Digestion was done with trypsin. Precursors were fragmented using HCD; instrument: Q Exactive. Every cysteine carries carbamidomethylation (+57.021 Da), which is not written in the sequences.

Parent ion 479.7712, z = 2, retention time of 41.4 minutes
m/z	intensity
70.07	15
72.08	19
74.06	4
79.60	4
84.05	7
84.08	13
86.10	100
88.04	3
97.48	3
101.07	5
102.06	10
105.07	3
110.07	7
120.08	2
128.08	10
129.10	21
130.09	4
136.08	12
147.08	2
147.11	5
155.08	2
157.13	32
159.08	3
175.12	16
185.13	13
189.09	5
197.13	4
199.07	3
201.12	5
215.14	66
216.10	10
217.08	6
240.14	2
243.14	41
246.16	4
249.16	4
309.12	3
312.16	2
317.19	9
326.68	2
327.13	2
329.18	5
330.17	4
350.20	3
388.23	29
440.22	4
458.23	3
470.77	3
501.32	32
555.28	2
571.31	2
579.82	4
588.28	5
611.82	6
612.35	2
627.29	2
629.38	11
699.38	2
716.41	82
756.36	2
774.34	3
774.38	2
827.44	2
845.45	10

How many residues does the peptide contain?
Residues: 9.

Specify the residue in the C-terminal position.
Arginine, i.e. R.

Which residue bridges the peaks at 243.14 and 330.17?
Delta = 87.03; match: serine (S) (residue mass 87.03).

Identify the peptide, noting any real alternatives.
1. LESQLAAAR (0.99)

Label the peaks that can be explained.
86.10  imm L/I
716.41  y7
215.14  a2
243.14  b2
157.13  internal-LA-CO
501.32  y5
388.23  y4
175.12  y1
185.13  internal-LA
629.38  y6
216.10  internal-SQ
845.45  y8
102.06  imm E
317.19  y3
84.05  imm E-H2O
217.08  internal-ES
101.07  imm Q
189.09  internal-ES-CO
329.18  internal-SQL
246.16  y2
330.17  b3
440.22  b4-H2O
199.07  internal-ES-H2O
350.20  y7-NH3 2+
470.77  p-H2O 2+
458.23  b4
827.44  y8-H2O
699.38  y7-NH3
612.35  y6-NH3
571.31  b5
312.16  b3-H2O

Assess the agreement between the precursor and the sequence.
m/z calculated: 479.7694. Resulting error: +3.7 ppm.